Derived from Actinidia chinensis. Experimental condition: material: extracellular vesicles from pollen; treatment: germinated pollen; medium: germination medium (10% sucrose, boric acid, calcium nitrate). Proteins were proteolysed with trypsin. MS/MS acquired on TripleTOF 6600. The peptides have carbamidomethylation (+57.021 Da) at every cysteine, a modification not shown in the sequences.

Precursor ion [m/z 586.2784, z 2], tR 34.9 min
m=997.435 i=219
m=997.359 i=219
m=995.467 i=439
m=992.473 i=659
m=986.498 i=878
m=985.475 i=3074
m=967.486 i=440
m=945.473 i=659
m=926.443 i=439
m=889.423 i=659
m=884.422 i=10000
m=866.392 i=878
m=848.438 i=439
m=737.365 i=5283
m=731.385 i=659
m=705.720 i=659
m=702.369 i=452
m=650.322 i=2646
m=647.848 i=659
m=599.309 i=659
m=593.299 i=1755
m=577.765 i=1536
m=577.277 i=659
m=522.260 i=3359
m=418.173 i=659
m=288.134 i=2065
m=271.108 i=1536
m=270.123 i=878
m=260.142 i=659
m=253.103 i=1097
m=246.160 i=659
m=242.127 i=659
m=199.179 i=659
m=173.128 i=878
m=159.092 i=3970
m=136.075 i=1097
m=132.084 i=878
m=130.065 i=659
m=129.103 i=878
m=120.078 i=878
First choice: WTFSGAFEAR
Conf.: 0.99
Molecular formula: C55H74N14O15
Monoisotopic mass: 1170.5458 Da
Mass error: -3.0 ppm
Protein match: Pyruvate kinase (CEY00_Acc02121, A0A2R6RY18)
Location: 450-459
Species: Actinidia chinensis
Observed mass: 1170.542 Da
Order not fixed by the main ion series: F7-E8
Explained peaks:
m/z 120.08: Imm-F
m/z 159.09: Imm-W
m/z 246.16: y2
m/z 260.14: a2
m/z 270.12: b2-18
m/z 288.13: b2
m/z 522.26: y4
m/z 577.28: prec-18^2+
m/z 577.77: prec-17^2+
m/z 593.30: y5
m/z 650.32: y6
m/z 737.37: y7
m/z 884.42: y8
m/z 985.48: y9
m/z 997.44: b9